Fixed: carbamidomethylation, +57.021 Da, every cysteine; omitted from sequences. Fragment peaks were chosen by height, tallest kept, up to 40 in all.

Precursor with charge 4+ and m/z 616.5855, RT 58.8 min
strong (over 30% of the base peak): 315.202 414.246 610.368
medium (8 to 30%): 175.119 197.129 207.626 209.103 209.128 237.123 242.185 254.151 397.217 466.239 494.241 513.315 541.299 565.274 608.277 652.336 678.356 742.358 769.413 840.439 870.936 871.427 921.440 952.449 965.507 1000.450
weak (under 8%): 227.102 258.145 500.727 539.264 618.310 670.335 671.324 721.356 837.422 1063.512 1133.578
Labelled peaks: 414.246 (y4); 610.368 (y6); 175.119 (y1); 870.936 (b18++); 565.274 (b6); 197.129 (int. PV); 678.356 (b7); 397.217 (y4-NH3); 207.626 (y4++); 209.103 (int. AH); 513.315 (y5); 921.440 (b10); 258.145 (a3)
Leading candidate: ADVAHAIGADVLHLGQGDLPVPAAR (confidence 0.90)
Modifications: none
Matched intensity: 49%
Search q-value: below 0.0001
Order taken from the database: A1-A6, G8-D10, V11-D18, P22-A24

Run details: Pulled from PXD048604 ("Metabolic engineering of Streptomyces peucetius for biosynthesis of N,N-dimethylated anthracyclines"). Sample origin: Streptomyces peucetius subsp. caesius. The protease here was trypsin. Spectra were acquired by HCD fragmentation; the instrument was Q Exactive HF.